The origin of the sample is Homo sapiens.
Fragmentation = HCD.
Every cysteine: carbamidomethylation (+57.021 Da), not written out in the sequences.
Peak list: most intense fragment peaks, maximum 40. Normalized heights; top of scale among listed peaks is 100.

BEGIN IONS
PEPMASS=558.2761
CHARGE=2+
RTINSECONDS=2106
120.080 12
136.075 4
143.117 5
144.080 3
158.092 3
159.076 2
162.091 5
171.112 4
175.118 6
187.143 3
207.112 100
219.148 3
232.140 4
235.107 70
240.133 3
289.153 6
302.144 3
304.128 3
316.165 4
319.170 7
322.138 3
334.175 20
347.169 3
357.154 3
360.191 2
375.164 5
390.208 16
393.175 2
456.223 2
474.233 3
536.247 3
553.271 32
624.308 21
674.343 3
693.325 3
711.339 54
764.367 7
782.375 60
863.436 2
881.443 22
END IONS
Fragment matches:
- a_2, 207.112
- b_2, 235.107
- y_8, 782.375
- y_7, 711.339
- y_5, 553.271
- y_9, 881.443
- y_6, 624.308
- b_3, 334.175
- y_4, 390.208
- immonium F, 120.080
- y_3, 319.170
- y_8-H2O, 764.367
- y_1, 175.118
- int VA-CO, 143.117
- immonium Y, 136.075
- int VA, 171.112
- b_3-H2O, 316.165
- y_2, 232.140
- y_7-H2O, 693.325
- y_7-H2O++, 347.169
- int SAY-H2O, 304.128
- y_5-NH3, 536.247
- y_3-NH3, 302.144
- b_5-H2O, 474.233
- int SAY, 322.138
- y_1-NH3, 158.092
- y_9-H2O, 863.436
- int ASAY, 393.175
- int AS, 159.076
Top hit: SFVASAYASGR
Certainty: 0.99
Formula: C49H74N14O16 | Bond coverage: 9 of 10 | Source protein: Protein naked cuticle homolog 2 (NKD2, Q969F2) | Protein positions: 23-33 | Taxon: Homo sapiens | Precursor neutral mass: 1114.538 Da | Stretches of unproven order: S1-F2